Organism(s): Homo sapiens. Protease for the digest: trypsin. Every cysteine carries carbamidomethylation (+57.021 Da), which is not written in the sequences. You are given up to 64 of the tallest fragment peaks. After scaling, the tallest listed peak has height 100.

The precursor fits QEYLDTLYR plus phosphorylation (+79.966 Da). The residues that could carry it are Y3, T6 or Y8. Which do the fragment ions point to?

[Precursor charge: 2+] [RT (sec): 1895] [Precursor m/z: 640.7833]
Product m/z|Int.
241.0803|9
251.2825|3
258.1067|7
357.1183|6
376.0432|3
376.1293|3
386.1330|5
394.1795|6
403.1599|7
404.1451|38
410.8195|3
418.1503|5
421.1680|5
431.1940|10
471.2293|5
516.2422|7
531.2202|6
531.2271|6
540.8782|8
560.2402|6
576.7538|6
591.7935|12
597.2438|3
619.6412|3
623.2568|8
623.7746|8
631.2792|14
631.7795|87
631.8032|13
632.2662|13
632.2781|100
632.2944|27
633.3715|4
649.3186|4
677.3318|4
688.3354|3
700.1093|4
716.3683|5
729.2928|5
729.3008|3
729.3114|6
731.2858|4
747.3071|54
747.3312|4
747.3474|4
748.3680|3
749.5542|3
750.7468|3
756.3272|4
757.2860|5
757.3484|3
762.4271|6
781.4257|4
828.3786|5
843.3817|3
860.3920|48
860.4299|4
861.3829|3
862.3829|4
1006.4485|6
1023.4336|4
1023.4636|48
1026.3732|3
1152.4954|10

The modification is assigned to Y8: QEYLDTLY(ph)R. The signal assigned to y2+ at 418.1503 and y3+ at 531.2271 is compatible with Y8 and not with T6. Putting the modification on Y8 matches y4+ at 632.2781, y5+ at 747.3071 and y6+ at 860.3920; putting it on Y3 does not.

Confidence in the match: high, 99%
Annotated peaks: 632.2781: y4+, 631.7795: p-H2O++, 747.3071: y5+, 860.3920: y6+, 1023.4636: y7+, 404.1451: b3-NH3+, 631.2792: b5-H2O+, 632.2662: p-NH3++, 591.7935: p-H3PO4++, 1152.4954: y8+, 241.0803: b2-NH3+, 403.1599: b3-H2O+, 516.2422: b4-H2O+, 258.1067: b2+, 531.2271: y3+, 357.1183: internal LY(ph), 576.7538: y8++, 421.1680: b3+, 418.1503: y2+, 729.2928: y5-H2O+